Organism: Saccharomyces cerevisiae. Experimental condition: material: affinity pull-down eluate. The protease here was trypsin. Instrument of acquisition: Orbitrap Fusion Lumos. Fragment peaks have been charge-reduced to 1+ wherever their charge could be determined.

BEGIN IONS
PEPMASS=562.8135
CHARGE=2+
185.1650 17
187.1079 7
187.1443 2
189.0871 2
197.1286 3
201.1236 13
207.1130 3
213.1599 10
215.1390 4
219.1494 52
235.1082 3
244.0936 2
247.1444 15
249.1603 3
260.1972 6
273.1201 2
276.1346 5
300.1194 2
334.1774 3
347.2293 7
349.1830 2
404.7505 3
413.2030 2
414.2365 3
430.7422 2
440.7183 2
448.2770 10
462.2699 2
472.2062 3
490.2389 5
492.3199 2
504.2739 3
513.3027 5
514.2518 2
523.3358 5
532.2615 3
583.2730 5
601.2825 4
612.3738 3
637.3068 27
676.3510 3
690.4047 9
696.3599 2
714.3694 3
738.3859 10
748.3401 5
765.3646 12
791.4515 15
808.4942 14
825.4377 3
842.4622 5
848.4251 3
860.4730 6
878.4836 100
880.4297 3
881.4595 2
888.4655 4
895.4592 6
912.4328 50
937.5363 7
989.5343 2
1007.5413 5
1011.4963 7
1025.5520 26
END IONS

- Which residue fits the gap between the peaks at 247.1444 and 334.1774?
  The difference is 87.0330, which corresponds to serine (S), residue mass 87.0320.

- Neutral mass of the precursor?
  1123.612 Da, where the mass equals 2 times (m/z − 1.00728).

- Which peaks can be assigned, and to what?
  260.1972 y2+, 347.2293 y3+, 448.2770 y4+, 690.4047 y6+, 791.4515 y7+, 878.4836 y8+, 1025.5520 y9+, 247.1444 b2+, 334.1774 b3+, 860.4730 y8-H2O+, 430.7422 y8-H2O++, 1007.5413 y9-H2O+, 504.2739 y9-H2O++, 219.1494 a2+, 187.1443 internal LT-CO, 189.0871 internal ST, 197.1286 internal LT-H2O, 201.1236 internal SI, 207.1130 internal FS-CO, 215.1390 internal LT, 235.1082 internal FS

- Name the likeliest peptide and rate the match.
  * VFSTELTSIK 99%

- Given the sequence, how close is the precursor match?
  theoretical_mz=562.8135; error=0.0 ppm.

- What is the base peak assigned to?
  It is y8+ at m/z 878.4836: the last 8 residues (STELTSIK), charge 1+.

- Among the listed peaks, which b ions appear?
  b2 and b3.

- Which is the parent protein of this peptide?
  Protein DOP1 (DOP1, Q03921), residues 856 to 865.